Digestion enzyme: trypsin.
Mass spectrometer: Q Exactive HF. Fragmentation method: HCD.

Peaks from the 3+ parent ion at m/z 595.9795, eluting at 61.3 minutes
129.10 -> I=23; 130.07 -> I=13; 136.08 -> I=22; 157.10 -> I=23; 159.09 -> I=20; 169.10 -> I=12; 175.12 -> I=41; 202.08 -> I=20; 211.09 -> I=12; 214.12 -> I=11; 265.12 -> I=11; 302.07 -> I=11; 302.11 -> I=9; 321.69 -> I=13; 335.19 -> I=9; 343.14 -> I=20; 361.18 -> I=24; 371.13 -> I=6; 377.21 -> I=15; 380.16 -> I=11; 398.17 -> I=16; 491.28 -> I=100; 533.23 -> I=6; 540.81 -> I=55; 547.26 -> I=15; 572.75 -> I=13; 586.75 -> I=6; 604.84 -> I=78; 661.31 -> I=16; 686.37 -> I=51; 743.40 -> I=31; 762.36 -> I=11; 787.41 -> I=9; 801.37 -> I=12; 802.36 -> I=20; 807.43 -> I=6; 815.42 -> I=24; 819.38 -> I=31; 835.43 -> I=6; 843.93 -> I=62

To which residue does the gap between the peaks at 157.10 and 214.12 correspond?
The observed gap, 57.02, agrees with the residue mass of glycine (G), 57.02.

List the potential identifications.
VGGSNYQVPIEVRPDR
Assignment confidence: near certain, 99%

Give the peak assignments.
| m/z | ion |
|---|---|
| 175.12 | y(1)+ |
| 321.69 | y(5)++ |
| 491.28 | y(8)++ |
| 540.81 | y(9)++ |
| 604.84 | y(10)++ |
| 686.37 | y(11)++ |
| 743.40 | y(12)++ |
| 815.42 | y(14)++ |
| 843.93 | y(15)++ |
| 157.10 | b(2)+ |
| 214.12 | b(3)+ |
| 835.43 | y(15)-NH3++ |
| 398.17 | b(5)-NH3+ |
| 129.10 | a(2)+ |
| 202.08 | internal SN |
| 136.08 | immonium Y |

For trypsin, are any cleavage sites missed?
No missed sites.